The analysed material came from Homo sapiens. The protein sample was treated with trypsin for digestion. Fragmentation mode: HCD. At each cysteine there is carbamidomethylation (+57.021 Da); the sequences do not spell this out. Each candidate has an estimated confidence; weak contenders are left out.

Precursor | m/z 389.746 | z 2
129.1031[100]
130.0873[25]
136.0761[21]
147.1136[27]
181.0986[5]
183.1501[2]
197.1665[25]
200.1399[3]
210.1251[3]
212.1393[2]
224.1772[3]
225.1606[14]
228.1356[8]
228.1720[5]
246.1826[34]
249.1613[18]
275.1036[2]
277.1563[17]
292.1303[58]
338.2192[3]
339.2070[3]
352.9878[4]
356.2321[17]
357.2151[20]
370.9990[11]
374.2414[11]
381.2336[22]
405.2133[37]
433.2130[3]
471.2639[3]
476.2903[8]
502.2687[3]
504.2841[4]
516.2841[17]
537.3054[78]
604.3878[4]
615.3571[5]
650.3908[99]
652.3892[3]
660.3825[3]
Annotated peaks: 129.1031 is y1-H2O, 650.3908 is y5, 537.3054 is y4, 292.1303 is int. YQ, 405.2133 is int. LYQ, 246.1826 is y2, 147.1136 is y1, 130.0873 is y1-NH3, 381.2336 is prec-NH3^2, 136.0761 is imm Y, 357.2151 is y3-NH3, 249.1613 is int. LY-CO, 277.1563 is int. LY, 356.2321 is y3-H2O, 516.2841 is b4-NH3, 225.1606 is b2-NH3, 374.2414 is y3, 228.1356 is int. QV, 615.3571 is b5-NH3, 228.1720 is y2-H2O, 504.2841 is int. LYQV, 224.1772 is b2-H2O, 200.1399 is int. QV-CO
First choice: KLYQVK - 99%
Modifications: none | Theoretical neutral mass: 777.4749 Da | Source protein: Macrophage-capping protein (CAPG, P40121) | Observed mass: 777.477 Da